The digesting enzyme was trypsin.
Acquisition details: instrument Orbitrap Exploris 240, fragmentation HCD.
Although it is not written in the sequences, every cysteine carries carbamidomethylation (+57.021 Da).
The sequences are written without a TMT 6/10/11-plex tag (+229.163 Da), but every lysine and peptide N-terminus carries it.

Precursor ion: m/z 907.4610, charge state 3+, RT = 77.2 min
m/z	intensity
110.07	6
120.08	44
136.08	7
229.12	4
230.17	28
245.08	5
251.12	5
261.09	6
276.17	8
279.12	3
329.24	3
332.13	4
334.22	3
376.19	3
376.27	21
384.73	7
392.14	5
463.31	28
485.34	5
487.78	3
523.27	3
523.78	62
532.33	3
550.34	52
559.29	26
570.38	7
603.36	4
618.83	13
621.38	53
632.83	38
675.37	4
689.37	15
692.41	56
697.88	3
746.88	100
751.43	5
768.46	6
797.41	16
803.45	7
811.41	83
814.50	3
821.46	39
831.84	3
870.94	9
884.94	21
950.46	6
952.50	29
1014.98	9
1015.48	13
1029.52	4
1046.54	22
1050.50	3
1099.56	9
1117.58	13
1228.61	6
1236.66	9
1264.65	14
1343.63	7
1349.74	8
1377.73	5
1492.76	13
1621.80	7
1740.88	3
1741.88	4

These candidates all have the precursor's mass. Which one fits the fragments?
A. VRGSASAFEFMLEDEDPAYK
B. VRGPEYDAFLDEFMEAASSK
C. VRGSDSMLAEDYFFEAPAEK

Option B.

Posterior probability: 99%
Fragment assignments: 376.27 y1 +K; 463.31 y2 +S; 550.34 y3 +S; 621.38 y4 +A; 692.41 y5 +A; 821.46 y6 +E; 952.50 y7 +M; 1099.56 y8 +F; 1228.61 y9 +E; 1343.63 y10 +D; 329.24 b1 +V; 485.34 b2 +R; 768.46 b5 +GPE; 384.73 b5++; 1046.54 b7 +YD; 523.78 b7++; 1117.58 b8 +A; 559.29 b8++; 1264.65 b9 +F; 632.83 b9++; 1377.73 b10 +L; 689.37 b10++; 1492.76 b11 +D; 746.88 b11++; 1621.80 b12 +E; 811.41 b12++; 884.94 b13++ +F; 950.46 b14++ +M; 1014.98 b15++ +E; 1050.50 b16++ +A; 532.33 y3-H2O; 603.36 y4-H2O; 803.45 y6-H2O; 751.43 b5-NH3; 1029.52 b7-NH3; 1236.66 a9; 1349.74 a10; 229.12 int. LD; 245.08 int. DE; 251.12 int. FM-CO; 261.09 int. ME; 279.12 int. FM; 332.13 int. MEA; 376.19 int. FLD; 392.14 int. DEF; 120.08 F immonium; 136.08 Y immonium; 230.17 tag ion; 1015.48 b15++ isotope